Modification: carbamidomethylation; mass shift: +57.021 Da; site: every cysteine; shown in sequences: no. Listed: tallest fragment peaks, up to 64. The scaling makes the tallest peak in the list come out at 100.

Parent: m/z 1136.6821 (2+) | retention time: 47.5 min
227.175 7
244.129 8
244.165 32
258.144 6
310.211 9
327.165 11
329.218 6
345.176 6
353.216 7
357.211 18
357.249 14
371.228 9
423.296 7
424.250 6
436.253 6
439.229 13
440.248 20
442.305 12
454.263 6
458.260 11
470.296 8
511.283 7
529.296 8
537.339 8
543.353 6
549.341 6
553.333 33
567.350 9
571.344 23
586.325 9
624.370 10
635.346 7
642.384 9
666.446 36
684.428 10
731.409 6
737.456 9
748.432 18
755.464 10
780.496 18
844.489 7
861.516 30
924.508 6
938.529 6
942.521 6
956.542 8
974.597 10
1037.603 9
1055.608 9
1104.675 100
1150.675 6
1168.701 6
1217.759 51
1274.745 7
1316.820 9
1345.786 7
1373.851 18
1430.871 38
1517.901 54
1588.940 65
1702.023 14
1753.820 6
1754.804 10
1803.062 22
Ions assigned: 244.17 [y2]; 357.25 [y3]; 780.50 [y7]; 1104.68 [y10]; 1217.76 [y11]; 1316.82 [y12]; 1373.85 [y13]; 1430.87 [y14]; 1517.90 [y15]; 1588.94 [y16]; 1702.02 [y17]; 227.18 [b2]; 371.23 [b4]; 470.30 [b5]; 571.34 [b6]; 684.43 [b7]; 755.46 [b8]; 956.54 [b11]; 1055.61 [b12]; 1168.70 [b13]; 353.22 [b4-H2O]; 553.33 [b6-H2O]; 737.46 [b8-H2O]; 938.53 [b11-H2O]; 1037.60 [b12-H2O]; 1150.68 [b13-H2O]; 442.31 [a5]; 543.35 [a6]; 244.13 [int. SGV]; 258.14 [int. LSG]; 310.21 [int. VLP]; 345.18 [int. SGVT]; 357.21 [int. LSGV]; 423.30 [int. PVLL]; 439.23 [int. PNIN]; 635.35 [int. PNINPV]
Peptide: LLSGVTIASGGVLPNINPVLLPK (99%)
Modified residues: none
Formula: C105H182N26O29
Mass error: -3.1 ppm
Matched intensity: 69%
Neutral mass: 2271.350 Da

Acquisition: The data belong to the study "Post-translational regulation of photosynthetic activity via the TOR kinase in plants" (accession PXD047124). Material from Nicotiana benthamiana was analysed. Experimental condition: material: leaf; treatment: AZD-8055 (TOR inhibitor); dose: 10 µM. Enzymatic digestion was performed using trypsin. Precursors were fragmented using HCD; instrument: Q Exactive.